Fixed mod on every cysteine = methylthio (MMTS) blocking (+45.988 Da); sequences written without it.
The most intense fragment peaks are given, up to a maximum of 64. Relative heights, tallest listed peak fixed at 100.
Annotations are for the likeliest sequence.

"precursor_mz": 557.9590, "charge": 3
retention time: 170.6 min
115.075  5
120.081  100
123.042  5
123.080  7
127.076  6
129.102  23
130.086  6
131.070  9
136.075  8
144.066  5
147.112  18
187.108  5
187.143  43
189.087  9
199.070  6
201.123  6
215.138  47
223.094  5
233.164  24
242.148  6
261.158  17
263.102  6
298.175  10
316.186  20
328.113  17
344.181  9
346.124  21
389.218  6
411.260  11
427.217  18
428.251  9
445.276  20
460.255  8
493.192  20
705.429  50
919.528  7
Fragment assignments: 120.081 (imm F), 129.102 (y1-H2O), 130.086 (y1-NH3), 147.112 (y1), 189.087 (a2), 199.070 (b2-H2O), 233.164 (FL-CO internal), 242.148 (IQ internal), 261.158 (FL internal), 263.102 (FD internal), 328.113 (b3-H2O), 346.124 (b3), 389.218 (FIQ internal), 428.251 (y4-NH3), 445.276 (y4), 460.255 (FIQA internal), 493.192 (b4), 705.429 (y6), 919.528 (y8)
Suggested sequence: DTEFLFDVFIQAVK
Assignment confidence: 90%
Molecular formula: C80H118N16O23; Monoisotopic mass: 1670.8556 Da; Bond coverage: 6 of 13; From protein: Multifunctional protein URA2 (URA2, P07259); Position in protein: 395-408; Protein's organism: Saccharomyces cerevisiae; Observed mass: 1670.855 Da; Stretches of unproven order: D1-E3, L5-F6, D7-V8, F9-I10, Q11-V13

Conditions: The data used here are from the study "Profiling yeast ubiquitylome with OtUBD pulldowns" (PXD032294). The origin of the sample is Saccharomyces cerevisiae. Yeast grown in YPD to mid-log phase and lysed by cryogrinding with NEM. Lysate was native or urea-denatured, then pulled down with OtUBD or control resin and eluted with glycine pH 2.5. Proteins were MMTS-alkylated, trypsin-digested and analysed by LC-MS/MS on a Q Exactive. Experimental condition: material: whole cell lysate, affinity pulldown eluate; medium: YPD; time: mid-exponential phase. The peptides result from digestion with trypsin. The experiment used Q Exactive as its mass spectrometer.